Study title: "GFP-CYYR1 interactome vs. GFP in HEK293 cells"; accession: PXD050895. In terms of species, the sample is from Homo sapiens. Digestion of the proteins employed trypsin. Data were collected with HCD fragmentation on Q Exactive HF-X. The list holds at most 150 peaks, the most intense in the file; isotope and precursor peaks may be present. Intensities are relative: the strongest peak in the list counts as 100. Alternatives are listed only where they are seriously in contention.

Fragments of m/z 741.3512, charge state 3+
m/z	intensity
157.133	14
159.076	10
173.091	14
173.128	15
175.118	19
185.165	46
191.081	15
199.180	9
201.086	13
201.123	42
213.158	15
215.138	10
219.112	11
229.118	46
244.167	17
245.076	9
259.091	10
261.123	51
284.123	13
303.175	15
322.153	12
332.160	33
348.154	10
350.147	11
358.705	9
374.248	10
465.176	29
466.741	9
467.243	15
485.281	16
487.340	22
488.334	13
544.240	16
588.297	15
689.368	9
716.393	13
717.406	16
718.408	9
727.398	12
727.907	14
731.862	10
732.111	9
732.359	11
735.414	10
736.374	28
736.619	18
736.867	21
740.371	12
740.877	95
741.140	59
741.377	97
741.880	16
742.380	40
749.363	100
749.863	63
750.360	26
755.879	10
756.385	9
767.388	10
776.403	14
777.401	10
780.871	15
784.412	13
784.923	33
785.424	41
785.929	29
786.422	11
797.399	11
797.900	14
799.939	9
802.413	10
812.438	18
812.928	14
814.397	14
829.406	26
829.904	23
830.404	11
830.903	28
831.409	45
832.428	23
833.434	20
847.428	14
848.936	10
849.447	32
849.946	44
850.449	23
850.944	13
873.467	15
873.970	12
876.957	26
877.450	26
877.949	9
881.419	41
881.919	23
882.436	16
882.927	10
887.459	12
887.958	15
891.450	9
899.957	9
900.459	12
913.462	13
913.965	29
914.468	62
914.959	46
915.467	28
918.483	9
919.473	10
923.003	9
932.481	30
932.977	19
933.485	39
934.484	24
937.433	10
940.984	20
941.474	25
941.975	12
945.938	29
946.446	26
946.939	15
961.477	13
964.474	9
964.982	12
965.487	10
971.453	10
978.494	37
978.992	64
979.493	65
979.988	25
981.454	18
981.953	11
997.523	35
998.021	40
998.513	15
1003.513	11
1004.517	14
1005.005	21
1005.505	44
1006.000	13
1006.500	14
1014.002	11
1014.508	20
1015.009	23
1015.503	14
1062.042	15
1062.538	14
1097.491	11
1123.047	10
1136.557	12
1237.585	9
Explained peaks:
175.118 → y1
261.123 → b2
332.160 → b3
544.240 → b5-18
588.297 → y5
749.363 → y15^2+
749.863 → y15^2+ isotope
750.360 → y15^2+ 2nd isotope
881.419 → y17^2+
881.919 → y17^2+ isotope
945.938 → y18^2+
946.446 → y18^2+ isotope
946.939 → y18^2+ 2nd isotope
971.453 → y9
981.454 → y19^2+
981.953 → y19^2+ isotope
Ranked matches:
* [+42.0106]-AFAETYPAASSLPNGDCGRPR	high
Mods: acetylation on the N-terminus | Formula: C95H144N28O32S | Calculated monoisotopic mass: 2221.0222 Da | Precursor mass error: +4.3 ppm | Explained intensity: 15% | Cleavages seen: 7 of 20 | Taxon: Homo sapiens | Observed mass: 2221.032 Da | Stretches of unproven order: A1-F2, T5-Y6, P7-L12, P13-D16, C17-P20